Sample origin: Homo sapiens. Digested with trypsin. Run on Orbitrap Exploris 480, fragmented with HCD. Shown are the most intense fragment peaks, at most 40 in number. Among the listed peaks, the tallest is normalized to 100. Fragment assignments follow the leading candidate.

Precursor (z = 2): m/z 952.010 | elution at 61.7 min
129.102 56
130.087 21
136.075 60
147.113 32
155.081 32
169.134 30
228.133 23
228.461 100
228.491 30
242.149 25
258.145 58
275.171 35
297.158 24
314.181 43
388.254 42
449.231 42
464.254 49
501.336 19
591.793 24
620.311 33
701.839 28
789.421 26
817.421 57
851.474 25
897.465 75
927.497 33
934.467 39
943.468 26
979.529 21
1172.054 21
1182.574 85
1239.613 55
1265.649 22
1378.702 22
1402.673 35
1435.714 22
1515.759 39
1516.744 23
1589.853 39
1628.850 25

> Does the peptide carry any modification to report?
No modifications to list.

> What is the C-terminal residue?
Residue: lysine (K).

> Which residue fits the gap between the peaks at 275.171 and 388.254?
A residue mass of 113.084, that of leucine or isoleucine (L/I), matches the observed gap of 113.083.

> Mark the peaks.
m/z 147.11: y1
m/z 275.17: y2
m/z 388.25: y3
m/z 501.34: y4
m/z 1265.65: y10
m/z 314.18: b3
m/z 851.47: b8
m/z 979.53: b9
m/z 1239.61: b11
m/z 620.31: b11++
m/z 1402.67: b12
m/z 701.84: b12++
m/z 1515.76: b13
m/z 1628.85: b14
m/z 129.10: y1-H2O
m/z 130.09: y1-NH3
m/z 258.15: y2-NH3
m/z 297.16: b3-NH3
m/z 228.13: internal NL
m/z 242.15: internal LQ
m/z 136.08: imm Y

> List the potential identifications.
KGQPNLNVQMEYLLQK
Estimated probability: 0.99
Competing matches: none found

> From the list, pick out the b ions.
b3, b8, b9, b11, b12, b13 and b14.

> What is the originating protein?
Thyroid transcription factor 1-associated protein 26 (CCDC59, Q9P031), residues 221 to 236.

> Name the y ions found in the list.
y1, y2, y3, y4 and y10.